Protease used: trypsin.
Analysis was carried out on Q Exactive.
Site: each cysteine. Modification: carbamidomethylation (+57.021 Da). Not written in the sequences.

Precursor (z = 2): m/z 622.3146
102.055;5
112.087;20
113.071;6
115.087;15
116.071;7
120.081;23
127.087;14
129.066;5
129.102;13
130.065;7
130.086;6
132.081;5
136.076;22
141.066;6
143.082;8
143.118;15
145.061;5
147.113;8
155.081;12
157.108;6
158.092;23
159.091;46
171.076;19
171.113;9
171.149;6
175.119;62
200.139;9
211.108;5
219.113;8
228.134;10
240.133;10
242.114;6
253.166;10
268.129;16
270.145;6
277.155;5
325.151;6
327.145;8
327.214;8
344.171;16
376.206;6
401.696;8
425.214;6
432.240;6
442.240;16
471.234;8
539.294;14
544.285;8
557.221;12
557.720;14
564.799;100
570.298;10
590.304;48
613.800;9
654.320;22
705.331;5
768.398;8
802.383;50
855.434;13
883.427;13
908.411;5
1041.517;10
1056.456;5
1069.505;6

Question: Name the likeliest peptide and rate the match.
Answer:
1. DGLRPDGTAWR: 99%

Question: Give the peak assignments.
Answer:
112.087 → imm. R-NH3
143.118 → int(GL-CO)
145.061 → a2
157.108 → y1-H2O
158.092 → y1-NH3
159.091 → imm. W
171.113 → int(GL)
175.119 → y1
268.129 → b3-H2O
327.214 → int(GLR)
344.171 → y2-NH3
401.696 → y7++
425.214 → b4-NH3
442.240 → b4
471.234 → y8-NH3++
539.294 → b5
564.799 → y10++
590.304 → y5
613.800 → p-NH3++
654.320 → b6
705.331 → y6
802.383 → y7
855.434 → a9
883.427 → b9
1041.517 → a10
1069.505 → b10